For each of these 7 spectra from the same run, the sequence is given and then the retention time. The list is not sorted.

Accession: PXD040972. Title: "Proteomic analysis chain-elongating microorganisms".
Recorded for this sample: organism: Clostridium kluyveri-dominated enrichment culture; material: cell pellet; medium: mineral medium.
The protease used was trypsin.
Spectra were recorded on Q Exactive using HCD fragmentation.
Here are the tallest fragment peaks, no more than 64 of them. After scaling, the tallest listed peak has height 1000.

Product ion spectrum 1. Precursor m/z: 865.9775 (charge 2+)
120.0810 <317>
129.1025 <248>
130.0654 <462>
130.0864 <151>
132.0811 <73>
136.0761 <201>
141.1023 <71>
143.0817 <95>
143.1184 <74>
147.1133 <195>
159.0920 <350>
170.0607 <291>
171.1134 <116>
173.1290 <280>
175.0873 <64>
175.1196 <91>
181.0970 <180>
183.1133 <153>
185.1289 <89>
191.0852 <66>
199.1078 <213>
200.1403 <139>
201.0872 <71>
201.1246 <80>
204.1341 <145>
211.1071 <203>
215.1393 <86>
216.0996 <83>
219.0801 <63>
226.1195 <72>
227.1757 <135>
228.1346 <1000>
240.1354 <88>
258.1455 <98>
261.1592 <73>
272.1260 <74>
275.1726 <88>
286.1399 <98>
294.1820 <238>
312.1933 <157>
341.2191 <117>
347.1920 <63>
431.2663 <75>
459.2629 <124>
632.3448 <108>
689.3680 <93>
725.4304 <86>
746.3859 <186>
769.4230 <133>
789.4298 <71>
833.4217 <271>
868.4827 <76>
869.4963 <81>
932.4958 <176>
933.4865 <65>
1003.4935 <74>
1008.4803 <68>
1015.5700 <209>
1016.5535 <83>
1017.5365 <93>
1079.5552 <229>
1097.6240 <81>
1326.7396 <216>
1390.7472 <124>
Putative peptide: LNIPTIFVSGGPM(+15.99)LAGK
Probability: 0.99
Peak identities:
120.0810 <317> <immonium F>
129.1025 <248> <y1-H2O>
130.0654 <462> <n/a>
130.0864 <151> <y1-NH3>
132.0811 <73> <n/a>
136.0761 <201> <n/a>
141.1023 <71> <n/a>
143.0817 <95> <n/a>
143.1184 <74> <n/a>
147.1133 <195> <y1>
159.0920 <350> <n/a>
170.0607 <291> <n/a>
171.1134 <116> <n/a>
173.1290 <280> <n/a>
175.0873 <64> <n/a>
175.1196 <91> <n/a>
181.0970 <180> <n/a>
183.1133 <153> <n/a>
185.1289 <89> <n/a>
191.0852 <66> <n/a>
199.1078 <213> <n/a>
200.1403 <139> <a2>
201.0872 <71> <n/a>
201.1246 <80> <n/a>
204.1341 <145> <y2>
211.1071 <203> <b2-NH3>
215.1393 <86> <n/a>
216.0996 <83> <n/a>
219.0801 <63> <n/a>
226.1195 <72> <n/a>
227.1757 <135> <n/a>
228.1346 <1000> <b2>
240.1354 <88> <n/a>
258.1455 <98> <y3-NH3>
261.1592 <73> <n/a>
272.1260 <74> <n/a>
275.1726 <88> <y3>
286.1399 <98> <n/a>
294.1820 <238> <int. IPT-H2O>
312.1933 <157> <int. IPT>
341.2191 <117> <b3>
347.1920 <63> <n/a>
431.2663 <75> <n/a>
459.2629 <124> <int. PTIF>
632.3448 <108> <y6>
689.3680 <93> <y7>
725.4304 <86> <n/a>
746.3859 <186> <y8>
769.4230 <133> <y9-CH4SO>
789.4298 <71> <n/a>
833.4217 <271> <y9>
868.4827 <76> <n/a>
869.4963 <81> <n/a>
932.4958 <176> <y10>
933.4865 <65> <n/a>
1003.4935 <74> <n/a>
1008.4803 <68> <n/a>
1015.5700 <209> <n/a>
1016.5535 <83> <n/a>
1017.5365 <93> <n/a>
1079.5552 <229> <y11>
1097.6240 <81> <n/a>
1326.7396 <216> <y14-CH4SO>
1390.7472 <124> <y14>
tR = 106.7 min

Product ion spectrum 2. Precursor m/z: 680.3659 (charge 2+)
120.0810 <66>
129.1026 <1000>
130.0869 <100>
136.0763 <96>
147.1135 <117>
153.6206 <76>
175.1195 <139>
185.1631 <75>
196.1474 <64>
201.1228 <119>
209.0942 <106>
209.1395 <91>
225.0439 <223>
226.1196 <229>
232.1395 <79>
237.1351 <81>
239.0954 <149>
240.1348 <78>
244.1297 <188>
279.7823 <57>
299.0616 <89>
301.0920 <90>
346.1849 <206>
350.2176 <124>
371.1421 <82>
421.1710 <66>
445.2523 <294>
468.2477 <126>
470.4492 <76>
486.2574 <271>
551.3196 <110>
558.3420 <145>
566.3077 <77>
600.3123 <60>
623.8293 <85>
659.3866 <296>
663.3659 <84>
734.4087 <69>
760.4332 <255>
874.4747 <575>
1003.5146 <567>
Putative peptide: IDKENTTIVNGR
Probability: 0.99
Peak identities:
120.0810 <66> <n/a>
129.1026 <1000> <n/a>
130.0869 <100> <n/a>
136.0763 <96> <n/a>
147.1135 <117> <n/a>
153.6206 <76> <n/a>
175.1195 <139> <y1>
185.1631 <75> <n/a>
196.1474 <64> <n/a>
201.1228 <119> <a2>
209.0942 <106> <n/a>
209.1395 <91> <n/a>
225.0439 <223> <n/a>
226.1196 <229> <n/a>
232.1395 <79> <y2>
237.1351 <81> <n/a>
239.0954 <149> <n/a>
240.1348 <78> <n/a>
244.1297 <188> <int. DK>
279.7823 <57> <n/a>
299.0616 <89> <n/a>
301.0920 <90> <n/a>
346.1849 <206> <y3>
350.2176 <124> <n/a>
371.1421 <82> <n/a>
421.1710 <66> <n/a>
445.2523 <294> <y4>
468.2477 <126> <b4-H2O>
470.4492 <76> <n/a>
486.2574 <271> <b4>
551.3196 <110> <n/a>
558.3420 <145> <y5>
566.3077 <77> <y10²⁺>
600.3123 <60> <n/a>
623.8293 <85> <y11²⁺>
659.3866 <296> <y6>
663.3659 <84> <n/a>
734.4087 <69> <n/a>
760.4332 <255> <y7>
874.4747 <575> <y8>
1003.5146 <567> <y9>
tR = 18.1 min

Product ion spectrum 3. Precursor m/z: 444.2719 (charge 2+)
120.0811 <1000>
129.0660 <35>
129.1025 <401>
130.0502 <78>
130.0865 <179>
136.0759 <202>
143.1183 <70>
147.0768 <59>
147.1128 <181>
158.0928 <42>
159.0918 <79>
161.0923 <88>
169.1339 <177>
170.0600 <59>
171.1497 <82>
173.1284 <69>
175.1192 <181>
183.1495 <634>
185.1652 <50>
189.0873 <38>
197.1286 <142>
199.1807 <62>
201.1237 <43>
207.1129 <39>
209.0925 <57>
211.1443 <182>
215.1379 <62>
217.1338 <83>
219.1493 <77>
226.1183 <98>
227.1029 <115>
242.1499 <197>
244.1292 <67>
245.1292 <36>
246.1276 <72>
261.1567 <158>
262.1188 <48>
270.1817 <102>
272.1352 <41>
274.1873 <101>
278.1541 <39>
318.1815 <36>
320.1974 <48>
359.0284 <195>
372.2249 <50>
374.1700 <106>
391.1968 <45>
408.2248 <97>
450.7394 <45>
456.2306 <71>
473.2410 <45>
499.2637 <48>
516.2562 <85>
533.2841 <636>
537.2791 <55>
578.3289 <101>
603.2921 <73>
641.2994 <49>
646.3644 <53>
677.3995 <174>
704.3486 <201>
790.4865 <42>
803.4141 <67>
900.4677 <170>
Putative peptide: PIVGLFNK
Probability: 0.99
Peak identities:
120.0811 <1000> <immonium F>
129.0660 <35> <n/a>
129.1025 <401> <y1-H2O>
130.0502 <78> <n/a>
130.0865 <179> <y1-NH3>
136.0759 <202> <n/a>
143.1183 <70> <n/a>
147.0768 <59> <n/a>
147.1128 <181> <y1>
158.0928 <42> <n/a>
159.0918 <79> <n/a>
161.0923 <88> <n/a>
169.1339 <177> <n/a>
170.0600 <59> <n/a>
171.1497 <82> <n/a>
173.1284 <69> <n/a>
175.1192 <181> <n/a>
183.1495 <634> <a2>
185.1652 <50> <n/a>
189.0873 <38> <n/a>
197.1286 <142> <n/a>
199.1807 <62> <n/a>
201.1237 <43> <n/a>
207.1129 <39> <n/a>
209.0925 <57> <n/a>
211.1443 <182> <b2>
215.1379 <62> <n/a>
217.1338 <83> <n/a>
219.1493 <77> <n/a>
226.1183 <98> <n/a>
227.1029 <115> <n/a>
242.1499 <197> <n/a>
244.1292 <67> <y2-NH3>
245.1292 <36> <n/a>
246.1276 <72> <n/a>
261.1567 <158> <y2>
262.1188 <48> <n/a>
270.1817 <102> <int. IVG>
272.1352 <41> <n/a>
274.1873 <101> <n/a>
278.1541 <39> <n/a>
318.1815 <36> <int. GLF>
320.1974 <48> <n/a>
359.0284 <195> <n/a>
372.2249 <50> <n/a>
374.1700 <106> <n/a>
391.1968 <45> <y3-NH3>
408.2248 <97> <y3>
450.7394 <45> <n/a>
456.2306 <71> <n/a>
473.2410 <45> <n/a>
499.2637 <48> <n/a>
516.2562 <85> <n/a>
533.2841 <636> <n/a>
537.2791 <55> <n/a>
578.3289 <101> <y5>
603.2921 <73> <n/a>
641.2994 <49> <n/a>
646.3644 <53> <n/a>
677.3995 <174> <y6>
704.3486 <201> <n/a>
790.4865 <42> <y7>
803.4141 <67> <n/a>
900.4677 <170> <n/a>
tR = 60.5 min

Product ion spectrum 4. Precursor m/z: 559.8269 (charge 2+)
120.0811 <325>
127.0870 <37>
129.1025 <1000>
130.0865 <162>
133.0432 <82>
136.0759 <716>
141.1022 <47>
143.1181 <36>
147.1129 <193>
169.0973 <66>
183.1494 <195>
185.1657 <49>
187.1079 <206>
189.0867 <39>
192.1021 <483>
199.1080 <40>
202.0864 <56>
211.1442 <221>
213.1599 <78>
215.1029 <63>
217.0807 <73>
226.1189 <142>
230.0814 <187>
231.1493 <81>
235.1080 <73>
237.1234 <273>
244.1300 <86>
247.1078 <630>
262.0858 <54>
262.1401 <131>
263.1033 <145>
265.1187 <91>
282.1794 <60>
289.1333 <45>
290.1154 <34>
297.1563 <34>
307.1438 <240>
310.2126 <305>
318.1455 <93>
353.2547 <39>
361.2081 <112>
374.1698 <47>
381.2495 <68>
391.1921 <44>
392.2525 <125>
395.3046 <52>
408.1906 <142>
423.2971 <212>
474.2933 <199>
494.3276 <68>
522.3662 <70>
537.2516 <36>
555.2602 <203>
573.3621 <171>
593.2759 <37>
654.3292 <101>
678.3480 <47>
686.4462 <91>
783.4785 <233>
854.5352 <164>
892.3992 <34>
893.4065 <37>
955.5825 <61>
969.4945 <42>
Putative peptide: YTAPLVLVDK
Probability: 0.99
Peak identities:
120.0811 <325> <n/a>
127.0870 <37> <n/a>
129.1025 <1000> <y1-H2O>
130.0865 <162> <y1-NH3>
133.0432 <82> <n/a>
136.0759 <716> <immonium Y>
141.1022 <47> <n/a>
143.1181 <36> <n/a>
147.1129 <193> <y1>
169.0973 <66> <n/a>
183.1494 <195> <n/a>
185.1657 <49> <n/a>
187.1079 <206> <n/a>
189.0867 <39> <n/a>
192.1021 <483> <n/a>
199.1080 <40> <n/a>
202.0864 <56> <n/a>
211.1442 <221> <n/a>
213.1599 <78> <n/a>
215.1029 <63> <n/a>
217.0807 <73> <n/a>
226.1189 <142> <n/a>
230.0814 <187> <n/a>
231.1493 <81> <n/a>
235.1080 <73> <n/a>
237.1234 <273> <a2>
244.1300 <86> <y2-H2O>
247.1078 <630> <b2-H2O>
262.0858 <54> <n/a>
262.1401 <131> <y2>
263.1033 <145> <n/a>
265.1187 <91> <b2>
282.1794 <60> <int. APL>
289.1333 <45> <n/a>
290.1154 <34> <n/a>
297.1563 <34> <n/a>
307.1438 <240> <n/a>
310.2126 <305> <int. PLV>
318.1455 <93> <b3-H2O>
353.2547 <39> <n/a>
361.2081 <112> <y3>
374.1698 <47> <n/a>
381.2495 <68> <int. APLV>
391.1921 <44> <n/a>
392.2525 <125> <y7²⁺>
395.3046 <52> <n/a>
408.1906 <142> <n/a>
423.2971 <212> <int. PLVL>
474.2933 <199> <y4>
494.3276 <68> <n/a>
522.3662 <70> <int. PLVLV>
537.2516 <36> <n/a>
555.2602 <203> <n/a>
573.3621 <171> <y5>
593.2759 <37> <n/a>
654.3292 <101> <n/a>
678.3480 <47> <n/a>
686.4462 <91> <y6>
783.4785 <233> <n/a>
854.5352 <164> <y8>
892.3992 <34> <n/a>
893.4065 <37> <n/a>
955.5825 <61> <y9>
969.4945 <42> <n/a>
tR = 66.1 min

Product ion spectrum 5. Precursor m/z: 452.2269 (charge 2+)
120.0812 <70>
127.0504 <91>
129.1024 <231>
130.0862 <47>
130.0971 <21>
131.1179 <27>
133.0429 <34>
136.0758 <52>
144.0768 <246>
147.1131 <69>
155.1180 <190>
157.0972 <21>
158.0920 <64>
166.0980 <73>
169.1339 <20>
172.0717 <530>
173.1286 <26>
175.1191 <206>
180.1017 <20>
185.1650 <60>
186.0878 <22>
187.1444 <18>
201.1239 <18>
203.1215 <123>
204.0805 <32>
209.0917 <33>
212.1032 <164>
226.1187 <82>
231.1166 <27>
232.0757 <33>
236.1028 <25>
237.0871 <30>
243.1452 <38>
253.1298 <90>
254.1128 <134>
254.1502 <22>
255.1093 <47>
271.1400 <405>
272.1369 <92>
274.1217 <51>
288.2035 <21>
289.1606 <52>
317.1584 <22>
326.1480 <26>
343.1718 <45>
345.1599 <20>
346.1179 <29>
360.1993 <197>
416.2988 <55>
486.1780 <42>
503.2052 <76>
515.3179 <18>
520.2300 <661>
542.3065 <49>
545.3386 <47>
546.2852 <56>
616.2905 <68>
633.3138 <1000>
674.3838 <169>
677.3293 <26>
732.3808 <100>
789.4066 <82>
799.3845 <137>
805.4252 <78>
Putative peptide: NGVIC(+57.02)ANR
Probability: 0.99
Peak identities:
120.0812 <70> <n/a>
127.0504 <91> <n/a>
129.1024 <231> <int. GV-CO>
130.0862 <47> <n/a>
130.0971 <21> <n/a>
131.1179 <27> <n/a>
133.0429 <34> <immonium C(cam)>
136.0758 <52> <n/a>
144.0768 <246> <a2>
147.1131 <69> <n/a>
155.1180 <190> <n/a>
157.0972 <21> <int. GV>
158.0920 <64> <y1-NH3>
166.0980 <73> <n/a>
169.1339 <20> <n/a>
172.0717 <530> <b2>
173.1286 <26> <n/a>
175.1191 <206> <y1>
180.1017 <20> <n/a>
185.1650 <60> <n/a>
186.0878 <22> <int. AN>
187.1444 <18> <n/a>
201.1239 <18> <n/a>
203.1215 <123> <n/a>
204.0805 <32> <int. C(+57.02)A-CO>
209.0917 <33> <n/a>
212.1032 <164> <n/a>
226.1187 <82> <n/a>
231.1166 <27> <n/a>
232.0757 <33> <int. C(+57.02)A>
236.1028 <25> <n/a>
237.0871 <30> <n/a>
243.1452 <38> <a3>
253.1298 <90> <b3-H2O>
254.1128 <134> <b3-NH3>
254.1502 <22> <n/a>
255.1093 <47> <n/a>
271.1400 <405> <b3>
272.1369 <92> <y2-NH3>
274.1217 <51> <int. IC(+57.02)>
288.2035 <21> <n/a>
289.1606 <52> <y2>
317.1584 <22> <y5²⁺>
326.1480 <26> <n/a>
343.1718 <45> <y3-NH3>
345.1599 <20> <int. IC(+57.02)A>
346.1179 <29> <int. C(+57.02)AN>
360.1993 <197> <y3>
416.2988 <55> <n/a>
486.1780 <42> <n/a>
503.2052 <76> <y4-NH3>
515.3179 <18> <n/a>
520.2300 <661> <y4>
542.3065 <49> <n/a>
545.3386 <47> <n/a>
546.2852 <56> <n/a>
616.2905 <68> <y5-NH3>
633.3138 <1000> <y5>
674.3838 <169> <n/a>
677.3293 <26> <n/a>
732.3808 <100> <y6>
789.4066 <82> <y7>
799.3845 <137> <n/a>
805.4252 <78> <n/a>
tR = 9.8 min

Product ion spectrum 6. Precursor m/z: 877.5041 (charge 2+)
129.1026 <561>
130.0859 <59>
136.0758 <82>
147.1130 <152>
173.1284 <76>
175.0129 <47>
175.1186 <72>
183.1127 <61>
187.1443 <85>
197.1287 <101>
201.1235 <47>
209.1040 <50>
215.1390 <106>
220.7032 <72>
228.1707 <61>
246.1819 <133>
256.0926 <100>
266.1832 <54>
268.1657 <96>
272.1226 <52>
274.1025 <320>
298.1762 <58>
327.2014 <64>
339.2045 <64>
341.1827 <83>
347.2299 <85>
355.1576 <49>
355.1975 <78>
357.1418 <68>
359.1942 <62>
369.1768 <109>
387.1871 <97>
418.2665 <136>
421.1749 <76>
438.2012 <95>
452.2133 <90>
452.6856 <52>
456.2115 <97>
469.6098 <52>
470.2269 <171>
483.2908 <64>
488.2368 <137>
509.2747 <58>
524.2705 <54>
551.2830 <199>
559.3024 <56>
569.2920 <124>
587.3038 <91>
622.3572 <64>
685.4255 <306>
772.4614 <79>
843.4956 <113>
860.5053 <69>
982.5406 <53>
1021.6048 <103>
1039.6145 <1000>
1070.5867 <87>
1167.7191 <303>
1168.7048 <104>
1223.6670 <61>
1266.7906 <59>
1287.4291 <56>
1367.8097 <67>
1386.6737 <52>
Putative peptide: GDTITVKPVASPGIATVK
Probability: 0.99
Peak identities:
129.1026 <561> <y1-H2O>
130.0859 <59> <y1-NH3>
136.0758 <82> <n/a>
147.1130 <152> <y1>
173.1284 <76> <int. TV-CO>
175.0129 <47> <n/a>
175.1186 <72> <n/a>
183.1127 <61> <int. TV-H2O>
187.1443 <85> <int. TI-CO>
197.1287 <101> <int. PV>
201.1235 <47> <int. TV>
209.1040 <50> <n/a>
215.1390 <106> <int. TI>
220.7032 <72> <n/a>
228.1707 <61> <y2-H2O>
246.1819 <133> <y2>
256.0926 <100> <b3-H2O>
266.1832 <54> <n/a>
268.1657 <96> <int. PVA>
272.1226 <52> <n/a>
274.1025 <320> <b3>
298.1762 <58> <n/a>
327.2014 <64> <n/a>
339.2045 <64> <int. PGIA>
341.1827 <83> <n/a>
347.2299 <85> <y3>
355.1576 <49> <n/a>
355.1975 <78> <int. PVAS>
357.1418 <68> <n/a>
359.1942 <62> <a4>
369.1768 <109> <b4-H2O>
387.1871 <97> <b4>
418.2665 <136> <y4>
421.1749 <76> <n/a>
438.2012 <95> <n/a>
452.2133 <90> <n/a>
452.6856 <52> <n/a>
456.2115 <97> <n/a>
469.6098 <52> <n/a>
470.2269 <171> <b5-H2O>
483.2908 <64> <n/a>
488.2368 <137> <b5>
509.2747 <58> <int. PVASPG>
524.2705 <54> <n/a>
551.2830 <199> <n/a>
559.3024 <56> <n/a>
569.2920 <124> <b6-H2O>
587.3038 <91> <b6>
622.3572 <64> <n/a>
685.4255 <306> <y7>
772.4614 <79> <y8>
843.4956 <113> <y9>
860.5053 <69> <n/a>
982.5406 <53> <n/a>
1021.6048 <103> <y11-H2O>
1039.6145 <1000> <y11>
1070.5867 <87> <n/a>
1167.7191 <303> <y12>
1168.7048 <104> <n/a>
1223.6670 <61> <b13>
1266.7906 <59> <y13>
1287.4291 <56> <n/a>
1367.8097 <67> <n/a>
1386.6737 <52> <n/a>
tR = 59.0 min

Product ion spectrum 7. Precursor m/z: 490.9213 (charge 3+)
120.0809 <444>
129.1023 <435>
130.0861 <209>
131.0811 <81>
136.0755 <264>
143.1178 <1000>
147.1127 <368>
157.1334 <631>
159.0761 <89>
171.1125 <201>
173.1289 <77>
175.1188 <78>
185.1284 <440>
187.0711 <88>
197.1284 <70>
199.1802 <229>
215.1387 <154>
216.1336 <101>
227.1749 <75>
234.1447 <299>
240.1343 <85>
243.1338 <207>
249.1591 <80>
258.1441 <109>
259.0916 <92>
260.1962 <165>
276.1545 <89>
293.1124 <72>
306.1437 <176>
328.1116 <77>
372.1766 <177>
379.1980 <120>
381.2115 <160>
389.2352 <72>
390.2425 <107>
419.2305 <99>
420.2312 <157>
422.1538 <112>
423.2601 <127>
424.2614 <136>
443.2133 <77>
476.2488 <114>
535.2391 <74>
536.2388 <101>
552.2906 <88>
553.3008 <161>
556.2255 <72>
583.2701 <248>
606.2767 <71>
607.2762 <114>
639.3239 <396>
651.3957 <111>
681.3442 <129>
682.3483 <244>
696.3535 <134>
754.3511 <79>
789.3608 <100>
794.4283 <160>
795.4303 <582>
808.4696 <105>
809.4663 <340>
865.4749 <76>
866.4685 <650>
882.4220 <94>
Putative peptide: KYSPIGELSDFSK
Probability: 0.99
Peak identities:
120.0809 <444> <immonium F>
129.1023 <435> <y1-H2O>
130.0861 <209> <y1-NH3>
131.0811 <81> <n/a>
136.0755 <264> <immonium Y>
143.1178 <1000> <n/a>
147.1127 <368> <y1>
157.1334 <631> <n/a>
159.0761 <89> <n/a>
171.1125 <201> <n/a>
173.1289 <77> <n/a>
175.1188 <78> <n/a>
185.1284 <440> <n/a>
187.0711 <88> <n/a>
197.1284 <70> <n/a>
199.1802 <229> <n/a>
215.1387 <154> <n/a>
216.1336 <101> <y2-H2O>
227.1749 <75> <n/a>
234.1447 <299> <y2>
240.1343 <85> <n/a>
243.1338 <207> <n/a>
249.1591 <80> <n/a>
258.1441 <109> <n/a>
259.0916 <92> <n/a>
260.1962 <165> <n/a>
276.1545 <89> <n/a>
293.1124 <72> <n/a>
306.1437 <176> <n/a>
328.1116 <77> <n/a>
372.1766 <177> <n/a>
379.1980 <120> <b3>
381.2115 <160> <y3>
389.2352 <72> <n/a>
390.2425 <107> <n/a>
419.2305 <99> <n/a>
420.2312 <157> <n/a>
422.1538 <112> <n/a>
423.2601 <127> <n/a>
424.2614 <136> <n/a>
443.2133 <77> <n/a>
476.2488 <114> <b4>
535.2391 <74> <n/a>
536.2388 <101> <n/a>
552.2906 <88> <n/a>
553.3008 <161> <n/a>
556.2255 <72> <n/a>
583.2701 <248> <y5>
606.2767 <71> <n/a>
607.2762 <114> <n/a>
639.3239 <396> <n/a>
651.3957 <111> <n/a>
681.3442 <129> <n/a>
682.3483 <244> <n/a>
696.3535 <134> <y6>
754.3511 <79> <n/a>
789.3608 <100> <n/a>
794.4283 <160> <n/a>
795.4303 <582> <n/a>
808.4696 <105> <n/a>
809.4663 <340> <n/a>
865.4749 <76> <n/a>
866.4685 <650> <n/a>
882.4220 <94> <y8>
tR = 71.5 min